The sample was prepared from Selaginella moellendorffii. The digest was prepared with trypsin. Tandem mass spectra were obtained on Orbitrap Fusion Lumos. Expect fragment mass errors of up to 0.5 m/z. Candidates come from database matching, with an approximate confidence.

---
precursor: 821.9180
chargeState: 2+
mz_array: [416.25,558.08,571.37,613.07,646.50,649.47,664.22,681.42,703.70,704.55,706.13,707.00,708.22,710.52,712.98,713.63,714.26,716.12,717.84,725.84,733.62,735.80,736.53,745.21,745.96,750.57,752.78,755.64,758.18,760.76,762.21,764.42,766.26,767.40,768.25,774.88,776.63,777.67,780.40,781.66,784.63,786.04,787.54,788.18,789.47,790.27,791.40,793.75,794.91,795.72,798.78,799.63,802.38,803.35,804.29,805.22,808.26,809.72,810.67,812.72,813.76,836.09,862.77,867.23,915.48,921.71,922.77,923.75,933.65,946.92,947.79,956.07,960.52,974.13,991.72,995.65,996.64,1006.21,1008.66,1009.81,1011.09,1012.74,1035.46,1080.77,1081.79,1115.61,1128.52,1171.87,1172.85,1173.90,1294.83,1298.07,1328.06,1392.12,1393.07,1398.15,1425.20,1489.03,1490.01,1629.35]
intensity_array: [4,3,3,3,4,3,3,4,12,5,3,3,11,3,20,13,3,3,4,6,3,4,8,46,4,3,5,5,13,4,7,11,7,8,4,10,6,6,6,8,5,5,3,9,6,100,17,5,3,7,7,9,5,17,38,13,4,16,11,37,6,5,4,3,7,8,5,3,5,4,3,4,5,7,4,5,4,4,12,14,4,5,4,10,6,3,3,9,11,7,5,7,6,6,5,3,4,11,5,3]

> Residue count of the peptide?
15 residues long.

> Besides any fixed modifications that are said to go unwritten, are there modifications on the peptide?
Yes. Modification entry: oxidation on M7 and oxidation on M11.

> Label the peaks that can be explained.
  710.52 b7
  745.21 y13 2+
  781.66 b8
  787.54 y6-H2O
  812.72 parent-H2O 2+
  862.77 y7
  933.65 y8
  1080.77 y9
  1081.79 y9 isotope
  1294.83 y11
  1489.03 y13
  1490.01 y13 isotope

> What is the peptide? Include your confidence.
GPPPTLM[+15.9949]AGQM[+15.9949]LEIR (confidence 95%)

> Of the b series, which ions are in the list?
b7 and b8.